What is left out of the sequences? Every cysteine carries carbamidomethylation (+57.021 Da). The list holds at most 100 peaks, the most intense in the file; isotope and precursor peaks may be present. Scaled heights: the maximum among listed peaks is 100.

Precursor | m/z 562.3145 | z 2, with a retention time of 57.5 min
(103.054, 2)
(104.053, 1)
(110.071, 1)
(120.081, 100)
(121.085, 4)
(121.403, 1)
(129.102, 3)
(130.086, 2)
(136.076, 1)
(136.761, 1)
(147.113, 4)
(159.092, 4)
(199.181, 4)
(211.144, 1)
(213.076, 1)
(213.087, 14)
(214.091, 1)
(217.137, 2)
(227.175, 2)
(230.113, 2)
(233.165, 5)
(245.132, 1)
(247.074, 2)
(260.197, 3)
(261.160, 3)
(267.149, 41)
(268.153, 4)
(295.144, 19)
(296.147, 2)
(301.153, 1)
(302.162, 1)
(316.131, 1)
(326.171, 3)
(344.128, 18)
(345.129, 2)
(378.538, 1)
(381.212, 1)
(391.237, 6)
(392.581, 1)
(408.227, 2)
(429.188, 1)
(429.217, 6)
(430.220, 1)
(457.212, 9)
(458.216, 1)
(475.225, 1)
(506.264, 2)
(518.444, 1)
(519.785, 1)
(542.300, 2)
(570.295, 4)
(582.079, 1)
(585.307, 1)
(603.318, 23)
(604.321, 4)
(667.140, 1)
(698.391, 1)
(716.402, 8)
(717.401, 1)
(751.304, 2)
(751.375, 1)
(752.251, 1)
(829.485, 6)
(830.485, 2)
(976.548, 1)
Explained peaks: 147.113: y(1), 260.197: y(2), 391.237: y(3), 506.264: y(4), 603.318: y(5), 302.162: y(5)++, 716.402: y(6), 829.485: y(7), 976.548: y(8), 295.144: b(2), 408.227: b(3), 129.102: y(1)-H2O, 130.086: y(1)-NH3, 585.307: y(5)-H2O, 698.391: y(6)-H2O, 267.149: a(2), 199.181: int(IL-CO), 211.144: int(LP), 213.087: int(PD), 217.137: int(ML-CO), 227.175: int(IL), 233.165: int(FI-CO), 245.132: int(ML), 247.074: int(DM), 261.160: int(FI), 326.171: int(LPD), 344.128: int(PDM), 457.212: int(LPDM), 104.053: imm. M, 120.081: imm. F, 121.085: imm. F M+1, 214.091: int(PD) M+1, 268.153: a(2) M+1, 296.147: b(2) M+1, 345.129: int(PDM) M+1, 458.216: int(LPDM) M+1, 604.321: y(5) M+1, 717.401: y(6) M+1, 830.485: y(7) M+1
Putative peptide: FFILPDMLK (prob. 99%)
PTMs: none; Chemical formula: C56H86N10O12S; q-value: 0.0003; Precursor neutral mass: 1122.614 Da

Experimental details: Sample: Macrostomum lignano. Experimental condition: strain: DV1. Protease: trypsin. Mass spectrometer Q Exactive, fragmentation HCD.